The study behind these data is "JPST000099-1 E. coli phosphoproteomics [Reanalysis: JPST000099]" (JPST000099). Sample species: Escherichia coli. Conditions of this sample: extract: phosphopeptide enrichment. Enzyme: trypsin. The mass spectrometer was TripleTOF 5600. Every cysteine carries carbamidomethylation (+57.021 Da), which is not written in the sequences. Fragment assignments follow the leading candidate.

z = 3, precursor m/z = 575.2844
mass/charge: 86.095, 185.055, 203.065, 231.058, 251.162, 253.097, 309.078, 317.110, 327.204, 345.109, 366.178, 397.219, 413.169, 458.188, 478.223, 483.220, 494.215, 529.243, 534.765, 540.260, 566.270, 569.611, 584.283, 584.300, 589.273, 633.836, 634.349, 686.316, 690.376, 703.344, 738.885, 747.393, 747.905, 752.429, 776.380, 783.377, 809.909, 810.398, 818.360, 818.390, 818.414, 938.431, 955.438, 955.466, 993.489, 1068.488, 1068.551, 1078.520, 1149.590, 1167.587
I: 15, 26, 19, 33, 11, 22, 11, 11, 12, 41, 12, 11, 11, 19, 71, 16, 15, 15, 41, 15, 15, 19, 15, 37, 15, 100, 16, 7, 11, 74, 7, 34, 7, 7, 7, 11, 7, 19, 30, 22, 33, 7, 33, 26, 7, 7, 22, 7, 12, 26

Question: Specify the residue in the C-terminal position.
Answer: Arginine, symbol R.

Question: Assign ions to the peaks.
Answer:
m/z 703.344: y5
m/z 818.390: y6
m/z 955.438: y7
m/z 478.223: y7++
m/z 534.765: y8++
m/z 1167.587: y9
m/z 584.300: y9++
m/z 633.836: y10++
m/z 690.376: y11++
m/z 747.393: y12++
m/z 231.058: b2
m/z 345.109: b3
m/z 458.188: b4
m/z 686.316: y5-NH3
m/z 1149.590: y9-H2O
m/z 738.885: y12-NH3++
m/z 203.065: a2
m/z 317.110: a3
m/z 569.611: precursor-NH3+++
m/z 327.204: int(NLV)
m/z 366.178: int(LHD)
m/z 529.243: int(DHYL)
m/z 86.095: L/I immonium

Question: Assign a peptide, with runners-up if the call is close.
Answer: DDNLVVLHDHYLDR, very high, 99%

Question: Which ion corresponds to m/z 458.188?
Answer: The peak at m/z 458.188 is assigned to b4, which represents the first 4 residues (DDNL), charge 1+.

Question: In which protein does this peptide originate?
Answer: Glycerophosphodiester phosphodiesterase, periplasmic (glpQ, P09394), residues 71 to 84.

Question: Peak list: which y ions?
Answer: y5, y6, y7, y8, y9, y10, y11 and y12.